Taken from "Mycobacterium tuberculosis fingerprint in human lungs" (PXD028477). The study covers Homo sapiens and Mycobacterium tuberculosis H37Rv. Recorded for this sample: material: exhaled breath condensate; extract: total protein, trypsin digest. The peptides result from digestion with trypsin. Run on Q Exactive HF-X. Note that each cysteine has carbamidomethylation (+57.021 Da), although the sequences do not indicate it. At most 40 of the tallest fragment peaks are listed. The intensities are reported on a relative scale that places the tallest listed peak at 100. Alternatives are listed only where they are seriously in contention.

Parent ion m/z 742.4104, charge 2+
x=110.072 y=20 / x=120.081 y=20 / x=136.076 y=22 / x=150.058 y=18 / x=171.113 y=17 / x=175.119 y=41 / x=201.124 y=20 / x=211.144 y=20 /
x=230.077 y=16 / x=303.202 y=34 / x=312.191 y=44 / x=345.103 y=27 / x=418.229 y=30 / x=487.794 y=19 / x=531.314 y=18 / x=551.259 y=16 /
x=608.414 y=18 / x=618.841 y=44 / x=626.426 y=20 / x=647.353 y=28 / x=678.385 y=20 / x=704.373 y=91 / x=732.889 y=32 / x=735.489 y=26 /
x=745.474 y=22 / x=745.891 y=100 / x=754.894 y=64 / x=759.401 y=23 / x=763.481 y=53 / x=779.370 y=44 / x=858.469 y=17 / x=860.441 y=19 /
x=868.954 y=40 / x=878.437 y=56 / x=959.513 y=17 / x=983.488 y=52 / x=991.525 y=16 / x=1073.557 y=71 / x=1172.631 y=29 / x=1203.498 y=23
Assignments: y1 175.119, y7 759.401, y8 858.469, y9 959.513, y10 1073.557, y11 1172.631, b3 312.191, a2 171.113
Plausible peptides:
  TPLVNTVEIAGVDR: probable
Modified residues: none | Molecular formula: C64H110N18O22 | Calculated monoisotopic mass: 1482.8042 Da | Error: +1.4 ppm | Explained intensity: 20% | Cleavages seen: 6 of 13 | Protein's organism: Mycobacterium tuberculosis | Residues the ladder does not order: T1-L3, E8-D13